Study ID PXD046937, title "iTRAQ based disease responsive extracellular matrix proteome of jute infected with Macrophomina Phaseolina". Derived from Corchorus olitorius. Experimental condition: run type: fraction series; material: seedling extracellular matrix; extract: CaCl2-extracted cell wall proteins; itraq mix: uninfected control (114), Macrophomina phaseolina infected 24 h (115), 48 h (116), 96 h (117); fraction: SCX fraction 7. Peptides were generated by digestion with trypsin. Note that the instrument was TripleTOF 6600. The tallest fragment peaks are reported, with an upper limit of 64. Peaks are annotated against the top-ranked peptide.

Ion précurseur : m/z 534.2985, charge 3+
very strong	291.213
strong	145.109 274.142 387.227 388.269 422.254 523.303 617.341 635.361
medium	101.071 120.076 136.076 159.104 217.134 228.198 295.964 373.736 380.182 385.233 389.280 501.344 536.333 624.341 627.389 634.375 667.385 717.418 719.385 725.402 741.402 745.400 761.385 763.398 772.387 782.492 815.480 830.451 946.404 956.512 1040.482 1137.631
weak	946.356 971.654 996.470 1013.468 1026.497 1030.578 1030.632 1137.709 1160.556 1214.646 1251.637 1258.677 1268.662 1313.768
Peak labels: 291.213: y1; 422.254: y2; 523.303: y3; 624.341: y4; 725.402: y5; 1214.646: y9; 274.142: b1; 387.227: b2; 635.361: b4; 763.398: b5; 617.341: b4-H2O; 745.400: b5-H2O; 101.071: immonium Q; 145.109: whole tag
Assignment: [iTRAQ4plex]-EIFTQITTTMK[iTRAQ4plex] - 99%
Modifications: an iTRAQ 4-plex tag on the N-terminus and an iTRAQ 4-plex tag on K11
Chemical formula: C66[13C]6H121N15[15N]2O21S
Monoisotopic mass: 1599.8786 Da
Error: -3.1 ppm
Matched intensity: 55%
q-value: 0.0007
Organism: Corchorus olitorius
Measured neutral mass: 1599.874 Da